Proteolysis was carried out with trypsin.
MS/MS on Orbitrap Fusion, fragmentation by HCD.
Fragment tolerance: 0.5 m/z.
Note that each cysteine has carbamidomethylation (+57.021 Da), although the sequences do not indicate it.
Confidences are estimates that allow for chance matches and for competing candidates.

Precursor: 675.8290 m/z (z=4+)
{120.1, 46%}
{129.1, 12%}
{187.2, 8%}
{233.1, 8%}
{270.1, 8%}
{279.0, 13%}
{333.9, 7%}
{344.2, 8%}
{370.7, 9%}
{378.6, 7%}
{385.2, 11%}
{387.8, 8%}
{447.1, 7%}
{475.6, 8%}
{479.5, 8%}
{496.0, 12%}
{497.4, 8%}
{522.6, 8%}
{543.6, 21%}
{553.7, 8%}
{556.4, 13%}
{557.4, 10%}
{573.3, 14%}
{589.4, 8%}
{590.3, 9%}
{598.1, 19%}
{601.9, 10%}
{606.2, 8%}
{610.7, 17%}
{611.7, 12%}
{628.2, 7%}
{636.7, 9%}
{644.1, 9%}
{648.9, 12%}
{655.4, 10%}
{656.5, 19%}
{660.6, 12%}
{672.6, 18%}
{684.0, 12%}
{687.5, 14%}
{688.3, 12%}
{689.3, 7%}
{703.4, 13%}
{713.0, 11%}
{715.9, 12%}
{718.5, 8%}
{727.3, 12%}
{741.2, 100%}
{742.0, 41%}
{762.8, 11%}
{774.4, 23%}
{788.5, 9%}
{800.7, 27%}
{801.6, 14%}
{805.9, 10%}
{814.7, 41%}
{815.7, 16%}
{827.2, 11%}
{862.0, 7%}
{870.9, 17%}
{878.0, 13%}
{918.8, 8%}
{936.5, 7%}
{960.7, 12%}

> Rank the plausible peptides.
TRAEDPEHGLIFNFLADSPDSSGPK
Estimated probability: 99%
Lower-ranked matches: none close

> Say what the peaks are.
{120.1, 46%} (Imm-F)
{129.1, 12%} (?)
{187.2, 8%} (?)
{233.1, 8%} (?)
{270.1, 8%} (?)
{279.0, 13%} (?)
{333.9, 7%} (?)
{344.2, 8%} (y7^2+)
{370.7, 9%} (?)
{378.6, 7%} (?)
{385.2, 11%} (?)
{387.8, 8%} (y8^2+)
{447.1, 7%} (?)
{475.6, 8%} (?)
{479.5, 8%} (?)
{496.0, 12%} (?)
{497.4, 8%} (b9^2+)
{522.6, 8%} (?)
{543.6, 21%} (?)
{553.7, 8%} (b10^2+)
{556.4, 13%} (?)
{557.4, 10%} (?)
{573.3, 14%} (b5)
{589.4, 8%} (?)
{590.3, 9%} (y6)
{598.1, 19%} (?)
{601.9, 10%} (?)
{606.2, 8%} (?)
{610.7, 17%} (b11^2+ or y12^2+)
{611.7, 12%} (?)
{628.2, 7%} (?)
{636.7, 9%} (?)
{644.1, 9%} (?)
{648.9, 12%} (?)
{655.4, 10%} (?)
{656.5, 19%} (?)
{660.6, 12%} (?)
{672.6, 18%} (?)
{684.0, 12%} (b12^2+)
{687.5, 14%} (y7)
{688.3, 12%} (?)
{689.3, 7%} (?)
{703.4, 13%} (?)
{713.0, 11%} (?)
{715.9, 12%} (?)
{718.5, 8%} (?)
{727.3, 12%} (?)
{741.2, 100%} (b13^2+)
{742.0, 41%} (?)
{762.8, 11%} (?)
{774.4, 23%} (y8)
{788.5, 9%} (?)
{800.7, 27%} (?)
{801.6, 14%} (?)
{805.9, 10%} (?)
{814.7, 41%} (b14^2+)
{815.7, 16%} (?)
{827.2, 11%} (?)
{862.0, 7%} (b15-18^2+)
{870.9, 17%} (b15^2+)
{878.0, 13%} (?)
{918.8, 8%} (?)
{936.5, 7%} (b8)
{960.7, 12%} (y10)

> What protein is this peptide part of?
Zinc-ribbon domain-containing protein (TK0001_3289, A0A2N9ARC5), residues 130 to 154 (other genes whose proteins hold it: 2).

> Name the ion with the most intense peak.
Peak m/z 741.2 -> b13^2+: the first 13 residues (TRAEDPEHGLIFN), charge 2+.

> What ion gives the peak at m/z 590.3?
m/z 590.3 is y6: the last 6 residues (DSSGPK), charge 1+.